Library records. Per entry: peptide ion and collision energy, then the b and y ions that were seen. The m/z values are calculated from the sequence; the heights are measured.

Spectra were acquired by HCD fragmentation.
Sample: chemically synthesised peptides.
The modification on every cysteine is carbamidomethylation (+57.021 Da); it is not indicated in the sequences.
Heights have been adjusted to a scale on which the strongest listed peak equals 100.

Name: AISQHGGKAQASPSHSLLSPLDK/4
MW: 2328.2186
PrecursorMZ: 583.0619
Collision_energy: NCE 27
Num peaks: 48
147.1128 22 y1
185.1284 28 b2
262.1397 21 y2
272.1605 4 b3
326.1641 14 b7 2+
375.2238 3 y3
400.2191 3 b4
425.7301 7 b9 2+
472.2766 23 y4
486.5797 20 b15 3+
489.7594 3 b10 2+
505.2875 8 y9 2+
515.5903 35 b16 3+
525.2780 8 b11 2+
537.2780 46 b5
553.2850 7 b17 3+
559.3086 27 y5
560.3090 8 y16 3+
568.7940 10 b12 2+
579.3161 25 y17 3+
590.9797 4 b18 3+
594.2994 3 b6
597.3299 17 y11 2+
598.3232 21 y18 3+
619.9904 7 b19 3+
640.8459 7 y12 2+
644.0095 53 y19 3+
651.3209 5 b7
652.3413 14 b20 3+
660.8364 21 b14 2+
672.3926 26 y6
676.3644 15 y13 2+
686.6957 3 y20 3+
715.7064 100 y21 3+
728.3783 8 b22 3+
729.3658 10 b15 2+
740.3937 6 y14 2+
753.4011 7 y22 3+
775.9123 6 y15 2+
779.4158 5 b8
785.4767 15 y7
829.4239 5 b17 2+
868.4705 4 y17 2+
872.5088 26 y8
896.9813 7 y18 2+
929.4819 4 b19 2+
965.5107 4 y19 2+
1096.5997 2 y10

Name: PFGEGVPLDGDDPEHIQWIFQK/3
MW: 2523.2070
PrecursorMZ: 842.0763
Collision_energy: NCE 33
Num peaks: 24
147.1128 42 y1
245.1284 56 b2
268.1656 20 y4 2+
275.1714 26 y2
302.1499 37 b3
422.2398 81 y3
431.1925 46 b4
488.2140 36 b5
535.3239 18 y4
550.3060 16 y8 2+
587.2824 78 b6
663.3537 30 y10 2+
721.4032 26 y5
806.8914 14 y13 2+
849.4617 24 y6
864.4048 30 y14 2+
902.4128 9 b17 2+
962.5458 19 y7
969.4677 100 b10
969.4733 100 y16 2+
1099.6047 17 y8
1125.5287 8 b20 2+
1140.5502 9 y20 2+
1325.7001 32 y10

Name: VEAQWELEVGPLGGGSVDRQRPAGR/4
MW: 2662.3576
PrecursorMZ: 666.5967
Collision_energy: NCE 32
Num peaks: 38
175.1190 3 y1
229.1183 100 b2
280.8352 4 y7 3+
300.1554 25 b3
342.6986 2 y6 2+
400.2182 7 y11 3+
400.2303 7 y4
419.2253 1 y12 3+
420.7492 22 y7 2+
428.2140 14 b4
438.2325 3 y13 3+
475.9272 1 y14 3+
478.2627 1 y8 2+
508.2781 25 y15 3+
527.2852 68 y16 3+
560.3080 47 y17 3+
599.8236 2 y11 2+
603.3223 45 y18 3+
614.2933 7 b5
628.3344 6 y12 2+
641.0169 71 y19 3+
656.8451 15 y13 2+
684.0311 72 y20 3+
713.3871 6 y14 2+
743.3359 4 b6
746.0576 92 y21 3+
761.9135 28 y15 2+
788.7438 17 y22 3+
790.4242 57 y16 2+
812.4228 54 y23 3+
839.9584 24 y17 2+
855.4370 14 y24 3+
856.4199 7 b7
904.4797 18 y18 2+
961.0217 18 y19 2+
985.4625 2 b8
1025.5431 8 y20 2+
1118.5828 6 y21 2+

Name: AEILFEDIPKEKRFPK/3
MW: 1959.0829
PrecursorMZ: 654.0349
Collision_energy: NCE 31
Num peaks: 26
147.1128 1 y1
201.0870 91 b2
244.1656 6 y2
314.1711 43 b3
391.2340 3 y3
402.7400 1 y6 2+
427.2551 5 b4
466.7874 2 y7 2+
515.3138 33 y8 2+
547.3351 5 y4
571.8558 24 y9 2+
574.3235 1 b5
629.3693 13 y10 2+
675.4301 9 y5
693.8906 27 y11 2+
767.4248 100 y12 2+
804.4727 5 y6
823.9669 77 y13 2+
880.5089 41 y14 2+
932.5676 3 y7
945.0302 2 y15 2+
1029.6204 42 y8
1142.7045 3 y9
1257.7313 3 y10
1386.7739 2 y11
1533.8424 1 y12

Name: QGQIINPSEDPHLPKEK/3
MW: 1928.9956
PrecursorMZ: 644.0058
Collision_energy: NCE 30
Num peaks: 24
147.1128 14 y1
186.0873 16 b2
251.1552 2 y4 2+
276.1554 10 y2
314.1459 24 b3
404.2504 3 y3
424.7531 59 y7 2+
427.2299 9 b4
501.3031 68 y4
546.7878 3 y9 2+
590.3038 11 y10 2+
614.3872 17 y5
638.8303 100 y11 2+
654.3569 3 b6
695.8517 45 y12 2+
751.4461 6 y6
752.3937 22 y13 2+
808.9358 9 y14 2+
848.4988 50 y7
963.5258 8 y8
1092.5684 3 y9
1179.6005 6 y10
1276.6532 17 y11
1390.6962 2 y12

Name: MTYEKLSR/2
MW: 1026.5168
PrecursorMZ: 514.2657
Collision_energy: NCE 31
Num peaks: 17
175.1190 10 y1
233.0954 36 b2
252.1686 2 y4 2+
262.1510 14 y2
316.6899 4 y5 2+
375.2350 30 y3
396.1588 4 b3
398.2216 88 y6 2+
448.7455 89 y7 2+
503.3300 63 y4
525.2014 5 b4
632.3726 67 y5
653.2963 1 b5
766.3804 2 b6
795.4359 100 y6
853.4124 1 b7
896.4836 48 y7

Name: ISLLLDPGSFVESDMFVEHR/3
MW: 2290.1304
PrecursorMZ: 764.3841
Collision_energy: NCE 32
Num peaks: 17
175.1190 10 y1
201.1234 31 b2
312.1779 18 y2
314.2074 36 b3
427.2915 14 b4
441.2205 16 y3
540.2889 4 y4
687.3573 12 y5
818.3978 11 y6
818.8748 100 y14 2+
876.3883 16 y15 2+
932.9304 6 y16 2+
933.4247 14 y7
1020.4567 26 y8
1149.4994 48 y9
1248.5677 19 y10
1395.6361 13 y11

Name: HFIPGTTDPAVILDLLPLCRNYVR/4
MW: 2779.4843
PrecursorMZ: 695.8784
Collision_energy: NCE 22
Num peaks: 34
285.1346 5 b2
327.1739 4 b6 2+
398.2187 20 b3
435.2112 8 b8 2+
483.7376 28 b9 2+
519.2562 19 b10 2+
539.2847 21 y8 2+
548.9800 9 y13 3+
552.2929 4 b5
568.7904 48 b11 2+
582.0028 8 y14 3+
595.8268 13 y9 2+
625.3324 24 b12 2+
638.0328 100 y16 3+
652.3688 16 y10 2+
653.3406 14 b6
676.3751 12 y17 3+
681.8745 11 b13 2+
709.8823 66 y11 2+
739.3879 6 b14 2+
754.3882 7 b7
766.4243 81 y12 2+
795.0983 3 y21 3+
795.9299 6 b15 2+
822.9664 77 y13 2+
869.4152 44 b8
872.5005 33 y14 2+
908.0191 14 y15 2+
956.5455 53 y16 2+
957.5404 30 b18 2+
1014.0590 11 y17 2+
1037.5051 22 b10
1136.5735 10 b11
1249.6576 3 b12